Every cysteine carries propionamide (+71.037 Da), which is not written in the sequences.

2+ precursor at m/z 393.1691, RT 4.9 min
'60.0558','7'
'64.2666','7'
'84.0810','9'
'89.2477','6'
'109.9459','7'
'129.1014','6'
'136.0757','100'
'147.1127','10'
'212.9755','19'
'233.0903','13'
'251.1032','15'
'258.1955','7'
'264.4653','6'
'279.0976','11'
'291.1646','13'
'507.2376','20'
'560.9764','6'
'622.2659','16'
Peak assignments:
147.1127	y1
291.1646	y3
507.2376	y5
622.2659	y6
279.0976	b2
129.1014	y1-H2O
251.1032	a2
84.0810	imm. K-NH3
136.0757	imm. Y
Possible identities:
#1 YDTDGSK	0.98
PTMs: none; Precursor error: -0.3 ppm; Share of listed intensity explained: 72%; Cleavages seen: 4 of 6; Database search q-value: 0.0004; Source protein: Actin-related protein 3 (ACTR3, P61157); Protein positions: 245-251; Residues whose order the peaks leave open: T3-D4, G5-S6

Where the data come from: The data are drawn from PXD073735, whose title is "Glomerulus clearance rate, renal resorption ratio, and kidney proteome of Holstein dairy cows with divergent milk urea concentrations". The sample originates from Bos taurus. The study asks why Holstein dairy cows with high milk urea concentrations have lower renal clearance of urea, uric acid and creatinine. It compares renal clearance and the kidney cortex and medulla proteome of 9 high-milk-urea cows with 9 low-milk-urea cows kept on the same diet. Sample conditions: strain: German Holstein; material: kidney cortex and medulla; medium: total mixed ration, 15% crude protein. Peptides were produced with trypsin as the protease. The measurements were made on Q Exactive HF.